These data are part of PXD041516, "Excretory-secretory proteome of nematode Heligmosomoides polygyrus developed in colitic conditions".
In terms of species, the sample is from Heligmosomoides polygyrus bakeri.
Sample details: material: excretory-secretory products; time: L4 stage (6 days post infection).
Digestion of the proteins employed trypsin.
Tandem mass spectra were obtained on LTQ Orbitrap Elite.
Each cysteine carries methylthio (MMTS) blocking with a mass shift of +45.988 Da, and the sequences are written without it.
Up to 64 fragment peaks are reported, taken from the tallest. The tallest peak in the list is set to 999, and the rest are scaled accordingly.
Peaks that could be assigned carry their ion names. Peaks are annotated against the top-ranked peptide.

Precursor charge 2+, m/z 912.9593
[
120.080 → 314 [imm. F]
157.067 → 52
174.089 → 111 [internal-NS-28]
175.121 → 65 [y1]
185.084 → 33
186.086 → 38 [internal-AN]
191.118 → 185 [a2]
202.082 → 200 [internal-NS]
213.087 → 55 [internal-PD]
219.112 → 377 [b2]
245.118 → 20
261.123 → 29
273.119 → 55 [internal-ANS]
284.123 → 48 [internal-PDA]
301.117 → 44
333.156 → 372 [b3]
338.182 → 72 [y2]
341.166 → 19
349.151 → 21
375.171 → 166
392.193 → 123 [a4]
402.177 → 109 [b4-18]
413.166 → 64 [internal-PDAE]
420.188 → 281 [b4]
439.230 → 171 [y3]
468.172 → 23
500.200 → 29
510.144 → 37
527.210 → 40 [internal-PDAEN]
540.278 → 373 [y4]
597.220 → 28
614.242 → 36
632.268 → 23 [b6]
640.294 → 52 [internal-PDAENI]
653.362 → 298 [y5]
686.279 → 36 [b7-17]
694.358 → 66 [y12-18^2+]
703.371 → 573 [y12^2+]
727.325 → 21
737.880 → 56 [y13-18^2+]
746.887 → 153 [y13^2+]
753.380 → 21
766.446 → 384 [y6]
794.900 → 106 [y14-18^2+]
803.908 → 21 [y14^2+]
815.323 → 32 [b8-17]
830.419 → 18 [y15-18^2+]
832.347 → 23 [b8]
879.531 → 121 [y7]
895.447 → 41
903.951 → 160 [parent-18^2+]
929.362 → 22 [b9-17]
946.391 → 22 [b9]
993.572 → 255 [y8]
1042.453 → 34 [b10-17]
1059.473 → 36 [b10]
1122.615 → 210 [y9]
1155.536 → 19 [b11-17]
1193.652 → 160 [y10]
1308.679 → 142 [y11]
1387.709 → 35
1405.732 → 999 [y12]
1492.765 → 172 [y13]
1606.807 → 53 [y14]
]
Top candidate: FANSPDAENILLTTYR [99%]
Mods: none
Elemental formula: C81H125N21O27
Precursor error: -0.7 ppm
Share of listed intensity explained: 92%
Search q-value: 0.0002
Protein match: Carboxylic ester hydrolase (ACE-1, F6LW93)
Protein positions: 400-415
Taxon: Heligmosomoides polygyrus
Stretches of unproven order: F1-A2